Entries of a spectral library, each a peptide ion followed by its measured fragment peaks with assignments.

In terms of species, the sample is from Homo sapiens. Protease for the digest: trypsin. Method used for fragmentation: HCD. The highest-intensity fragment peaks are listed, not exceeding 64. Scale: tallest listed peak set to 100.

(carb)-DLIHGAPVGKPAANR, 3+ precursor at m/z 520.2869
  [129.102:46]
  [130.086:3]
  [136.076:20]
  [141.102:5] <int. AP-CO>
  [143.118:13]
  [147.113:6]
  [166.061:2]
  [169.097:6] <int. AP>
  [169.134:4] <int. PV-CO>
  [170.060:9]
  [175.119:10] <y1>
  [186.124:26] <int. GK>
  [195.088:10] <int. HG>
  [197.129:4] <int. PV>
  [205.097:5]
  [207.124:4]
  [226.119:3] <int. GAP>
  [230.082:3]
  [235.119:10]
  [240.135:4] <int. PAA>
  [244.129:2] <a2>
  [248.114:6]
  [250.119:29]
  [251.151:3] <int. IH>
  [260.197:4]
  [264.648:30] <y5++>
  [266.125:13] <int. HGA>
  [272.125:12] <b2>
  [279.110:3]
  [280.093:2]
  [333.677:10]
  [343.209:10]
  [360.199:7] <y3>
  [382.204:14]
  [382.245:6] <int. PVGK>
  [385.208:2] <b3>
  [403.705:3]
  [431.236:17] <y4>
  [455.267:6] <y9++>
  [462.246:7]
  [494.236:2]
  [511.262:6] <y5-NH3>
  [522.267:7] <b4>
  [528.289:100] <y5>
  [560.305:6]
  [579.287:14] <b5>
  [587.826:9] <y12++>
  [607.320:6]
  [622.331:3] <a6>
  [643.344:3]
  [647.364:3]
  [650.326:31] <b6>
  [656.381:3] <y6>
  [666.347:6]
  [707.340:5]
  [713.406:16] <y7>
  [763.401:31]
  [806.405:6]
  [812.475:2] <y8>
  [846.449:4] <b8>
  [870.401:4]
  [903.463:3] <b9>
  [909.527:12] <y9>
  [1037.589:4] <y11>
How sure: 99%

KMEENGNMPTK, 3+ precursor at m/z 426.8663
  [127.051:2]
  [129.103:33] <y1-H2O>
  [130.087:13] <y1-NH3>
  [147.114:26] <y1>
  [167.119:2]
  [171.114:11] <int. PT-CO>
  [172.073:5] <int. NG>
  [173.112:4] <y3++>
  [181.099:3] <int. PT-H2O>
  [195.115:3]
  [199.109:11] <int. PT>
  [210.089:3]
  [212.141:4]
  [213.125:3]
  [215.122:3]
  [226.084:2]
  [230.151:8] <y2-H2O>
  [233.097:6] <int. ME-CO>
  [241.084:6] <int. EE-H2O>
  [243.118:2] <b2-NH3>
  [248.162:31] <y2>
  [258.147:4]
  [259.094:2] <int. EE>
  [260.145:8] <b2>
  [261.092:5] <int. ME>
  [269.090:3]
  [286.087:2]
  [327.205:12] <y3-H2O>
  [330.150:2] <int. MPT>
  [335.102:3]
  [337.119:3]
  [345.216:100] <y3>
  [371.179:5] <b3-H2O>
  [389.189:8] <b3>
  [390.136:3] <int. MEE>
  [398.135:2]
  [458.247:3] <y4-H2O>
  [473.313:8]
  [476.257:25] <y4>
  [491.157:3]
  [500.221:6] <b4-H2O>
  [509.168:2]
  [518.233:13] <b4>
  [527.178:2]
  [535.255:3]
  [573.275:3] <y5-NH3>
  [590.301:9] <y5>
  [615.249:4] <b5-NH3>
  [630.298:6] <y6-NH3>
  [632.283:3]
  [647.323:12] <y6>
  [671.285:4] <b6-H2O>
  [672.275:5] <b6-NH3>
  [689.297:7] <b6>
  [727.319:2]
  [751.279:3]
  [768.305:5]
  [769.289:11]
  [786.315:22] <b7-NH3>
  [788.310:3]
  [794.320:7]
  [803.340:13] <b7>
  [812.331:25]
  [829.356:4]
How sure: 99%